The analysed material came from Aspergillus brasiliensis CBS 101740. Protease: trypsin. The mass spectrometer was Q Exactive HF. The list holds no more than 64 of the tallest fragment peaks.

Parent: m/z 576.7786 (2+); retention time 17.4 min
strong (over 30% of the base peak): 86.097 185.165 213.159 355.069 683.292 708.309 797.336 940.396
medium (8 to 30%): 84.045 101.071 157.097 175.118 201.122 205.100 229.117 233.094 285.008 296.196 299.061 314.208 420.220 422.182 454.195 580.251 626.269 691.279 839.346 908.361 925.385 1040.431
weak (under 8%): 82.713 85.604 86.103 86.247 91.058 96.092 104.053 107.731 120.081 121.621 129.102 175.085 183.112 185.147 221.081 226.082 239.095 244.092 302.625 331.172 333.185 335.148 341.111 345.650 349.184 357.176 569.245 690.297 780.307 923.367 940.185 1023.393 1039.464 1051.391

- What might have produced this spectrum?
  LVTMQC(cam)SGTR
Estimated probability: 99%

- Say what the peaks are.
  - imm Q-NH3, 84.045
- imm L/I, 86.097
- imm Q, 101.071
- imm M, 104.053
- y(1), 175.118
- int VT-H2O, 183.112
- a(2), 185.165
- int VT, 201.122
- int TM-CO, 205.100
- b(2), 213.159
- int TM, 233.094
- b(3)-H2O, 296.196
- b(3), 314.208
- y(3), 333.185
- y(6)-H2O 2+, 345.650
- y(4), 420.220
- y(5), 580.251
- y(6)-H2O, 690.297
- y(6)-NH3, 691.279
- y(6), 708.309
- y(7), 839.346
- y(8)-NH3, 923.367
- y(8), 940.396
- y(9), 1039.464